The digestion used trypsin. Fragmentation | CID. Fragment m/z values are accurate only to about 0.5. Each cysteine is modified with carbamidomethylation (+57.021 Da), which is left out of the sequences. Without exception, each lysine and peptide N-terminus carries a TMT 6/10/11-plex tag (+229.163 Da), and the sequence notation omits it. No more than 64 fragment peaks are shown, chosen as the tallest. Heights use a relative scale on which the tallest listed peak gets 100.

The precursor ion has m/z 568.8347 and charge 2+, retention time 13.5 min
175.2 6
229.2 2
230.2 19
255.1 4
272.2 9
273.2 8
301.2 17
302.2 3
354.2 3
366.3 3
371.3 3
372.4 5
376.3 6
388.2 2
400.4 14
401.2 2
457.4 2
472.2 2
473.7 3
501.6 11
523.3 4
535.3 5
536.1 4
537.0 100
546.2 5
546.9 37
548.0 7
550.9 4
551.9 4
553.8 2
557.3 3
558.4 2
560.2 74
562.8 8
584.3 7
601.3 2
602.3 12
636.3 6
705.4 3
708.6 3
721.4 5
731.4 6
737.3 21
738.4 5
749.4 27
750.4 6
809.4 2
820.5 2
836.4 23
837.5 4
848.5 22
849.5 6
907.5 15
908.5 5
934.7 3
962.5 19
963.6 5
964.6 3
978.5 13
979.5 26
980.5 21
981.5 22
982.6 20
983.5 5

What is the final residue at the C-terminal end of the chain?
Arginine, i.e. R.

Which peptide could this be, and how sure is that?
AVTTFVNR (99%)

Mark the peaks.
175.2 (y1), 272.2 (y2-NH3), 301.2 (b1), 371.3 (y3-NH3), 388.2 (y3), 400.4 (b2), 401.2 (b2 iso1), 535.3 (y4), 560.2 (precursor-H2O^2), 584.3 (b4-H2O), 602.3 (b4), 636.3 (y5), 721.4 (a5), 731.4 (b5-H2O), 737.3 (y6), 738.4 (y6 iso1), 749.4 (b5), 750.4 (b5 iso1), 820.5 (a6), 836.4 (y7), 837.5 (y7 iso1), 848.5 (b6), 849.5 (b6 iso1), 962.5 (b7), 963.6 (b7 iso1)

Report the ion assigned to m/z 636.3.
The identity of the m/z 636.3 peak is y5: the last 5 residues (TFVNR), charge 1+.

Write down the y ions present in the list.
y1, y3, y4, y5, y6 and y7.

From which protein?
Hepatocyte growth factor-regulated tyrosine kinase substrate (HGS, O14964), residues 415 to 422.